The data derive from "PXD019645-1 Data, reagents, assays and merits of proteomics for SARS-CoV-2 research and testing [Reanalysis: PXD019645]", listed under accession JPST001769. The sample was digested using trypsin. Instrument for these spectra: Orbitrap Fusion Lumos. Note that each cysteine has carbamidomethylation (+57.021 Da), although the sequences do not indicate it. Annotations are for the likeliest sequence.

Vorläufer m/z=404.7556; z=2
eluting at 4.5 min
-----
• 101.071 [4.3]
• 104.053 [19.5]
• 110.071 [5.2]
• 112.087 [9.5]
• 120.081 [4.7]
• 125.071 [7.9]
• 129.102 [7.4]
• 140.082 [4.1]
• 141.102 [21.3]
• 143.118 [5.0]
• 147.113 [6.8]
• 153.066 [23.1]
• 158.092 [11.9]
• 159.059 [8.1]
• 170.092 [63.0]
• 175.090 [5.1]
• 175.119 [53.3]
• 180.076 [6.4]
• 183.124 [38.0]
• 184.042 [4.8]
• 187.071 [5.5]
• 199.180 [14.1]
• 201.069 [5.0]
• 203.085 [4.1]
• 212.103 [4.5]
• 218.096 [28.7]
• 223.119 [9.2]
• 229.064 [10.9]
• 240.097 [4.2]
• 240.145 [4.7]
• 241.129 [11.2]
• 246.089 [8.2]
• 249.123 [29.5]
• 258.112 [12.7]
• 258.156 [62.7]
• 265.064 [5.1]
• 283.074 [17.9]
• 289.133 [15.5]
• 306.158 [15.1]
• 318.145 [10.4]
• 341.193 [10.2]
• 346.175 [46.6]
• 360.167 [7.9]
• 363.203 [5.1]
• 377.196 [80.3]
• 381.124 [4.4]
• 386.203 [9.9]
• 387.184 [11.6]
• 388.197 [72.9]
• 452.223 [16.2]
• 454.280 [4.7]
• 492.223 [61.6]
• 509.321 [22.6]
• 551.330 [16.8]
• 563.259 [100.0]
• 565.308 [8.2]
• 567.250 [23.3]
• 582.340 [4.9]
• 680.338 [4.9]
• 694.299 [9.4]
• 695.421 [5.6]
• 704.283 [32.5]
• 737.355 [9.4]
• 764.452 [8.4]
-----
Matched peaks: 147.113 -> y1 +K, 341.193 -> y3 +GH, 454.280 -> y4 +L, 582.340 -> y5 +Q, 695.421 -> y6 +L, 129.102 -> y1-H2O, 565.308 -> y5-NH3, 199.180 -> a2, 101.071 -> immonium Q, 110.071 -> immonium H
Peptide call: LLQLGHK [good]
Modifications: none
Molecular formula: C37H65N11O9
Calculated mass: 807.4967 Da
Backbone bonds with an ion: 5 of 6
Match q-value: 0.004
Residues the ladder does not order: G5-H6